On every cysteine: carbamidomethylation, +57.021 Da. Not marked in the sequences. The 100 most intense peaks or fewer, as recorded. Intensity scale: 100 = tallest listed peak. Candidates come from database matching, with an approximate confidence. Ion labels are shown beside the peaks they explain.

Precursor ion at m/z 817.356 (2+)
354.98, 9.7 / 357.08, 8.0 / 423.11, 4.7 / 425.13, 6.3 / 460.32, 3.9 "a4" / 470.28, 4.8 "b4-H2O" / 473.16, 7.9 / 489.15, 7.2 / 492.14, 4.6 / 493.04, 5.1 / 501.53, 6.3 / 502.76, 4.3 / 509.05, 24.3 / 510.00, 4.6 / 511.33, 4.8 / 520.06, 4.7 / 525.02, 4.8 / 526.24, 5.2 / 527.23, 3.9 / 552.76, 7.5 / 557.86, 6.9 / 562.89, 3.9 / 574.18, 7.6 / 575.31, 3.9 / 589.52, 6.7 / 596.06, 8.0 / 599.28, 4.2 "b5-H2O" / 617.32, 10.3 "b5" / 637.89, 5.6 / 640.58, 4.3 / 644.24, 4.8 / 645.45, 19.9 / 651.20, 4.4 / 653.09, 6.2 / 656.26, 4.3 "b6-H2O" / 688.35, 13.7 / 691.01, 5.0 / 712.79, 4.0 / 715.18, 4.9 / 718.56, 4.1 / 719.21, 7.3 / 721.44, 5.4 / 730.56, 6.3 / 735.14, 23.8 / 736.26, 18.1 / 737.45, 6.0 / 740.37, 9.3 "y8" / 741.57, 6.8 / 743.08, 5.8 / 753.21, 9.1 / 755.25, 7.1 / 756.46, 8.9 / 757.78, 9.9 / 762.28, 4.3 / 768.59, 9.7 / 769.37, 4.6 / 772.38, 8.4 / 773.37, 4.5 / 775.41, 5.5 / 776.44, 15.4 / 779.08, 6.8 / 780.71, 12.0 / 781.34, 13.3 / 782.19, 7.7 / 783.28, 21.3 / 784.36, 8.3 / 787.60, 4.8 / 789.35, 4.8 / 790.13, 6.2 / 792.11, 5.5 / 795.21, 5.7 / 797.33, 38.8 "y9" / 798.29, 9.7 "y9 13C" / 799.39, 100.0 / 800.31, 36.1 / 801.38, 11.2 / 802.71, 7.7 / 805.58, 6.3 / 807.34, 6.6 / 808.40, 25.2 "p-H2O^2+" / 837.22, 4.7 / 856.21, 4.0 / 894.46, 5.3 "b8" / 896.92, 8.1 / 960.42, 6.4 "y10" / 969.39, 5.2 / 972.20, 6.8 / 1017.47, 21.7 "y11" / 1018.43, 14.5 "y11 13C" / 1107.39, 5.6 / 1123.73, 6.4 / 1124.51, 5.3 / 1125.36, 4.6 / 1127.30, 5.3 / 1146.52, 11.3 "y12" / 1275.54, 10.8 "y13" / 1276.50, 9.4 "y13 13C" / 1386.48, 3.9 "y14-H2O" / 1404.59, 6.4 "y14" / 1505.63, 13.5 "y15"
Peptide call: KTEEEGYGGSGYGSGR
ID confidence: high, 99%
Mods: none; Molecular formula: C67H100N20O28; Explained intensity: 23%; Bonds covered: 8 of 15; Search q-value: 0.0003; Observed mass: 1632.697 Da

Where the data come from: The peptides result from digestion with trypsin. The fragmentation method was CID. Fragment masses are of low resolution, good to about 0.5 m/z.